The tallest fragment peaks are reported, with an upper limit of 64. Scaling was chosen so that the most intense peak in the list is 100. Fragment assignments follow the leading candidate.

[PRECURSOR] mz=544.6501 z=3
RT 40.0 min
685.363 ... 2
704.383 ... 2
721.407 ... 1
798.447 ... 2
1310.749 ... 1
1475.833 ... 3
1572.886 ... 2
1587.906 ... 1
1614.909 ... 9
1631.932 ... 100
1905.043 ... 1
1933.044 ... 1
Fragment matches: y_6 at 721.407, y_13 at 1475.833, b_6 at 685.363, b_7 +I at 798.447, b_12 at 1310.749, y_6-NH3 at 704.383, prec at 1631.932
Candidates:
* RQGEITILSVGRFR (0.90)
PTMs: none | Elemental formula: C71H122N24O20 | Mass error: +1.1 ppm | Share of listed intensity explained: 88% | Backbone bonds with an ion: 5 of 13 | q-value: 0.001 | Protein match: Tumor necrosis factor receptor superfamily member 19L (RELT, Q969Z4) | Residues: 338-351 | Observed mass: 1630.928 Da | Residues whose order the peaks leave open: Q2-T6, S9-R12, F13-R14

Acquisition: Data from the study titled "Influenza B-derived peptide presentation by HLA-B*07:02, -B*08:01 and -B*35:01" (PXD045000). Biological source: Homo sapiens. The sample: strain: C1R.B*07:02; material: B-lymphoblastoid cells; genotype: transfected with HLA-B*07:02; treatment: uninfected; extract: HLA class I peptides immunopurified with W6/32 antibody; fraction: pool 3. No enzymatic digestion preceded the measurement of these peptides. Spectra from Q Exactive.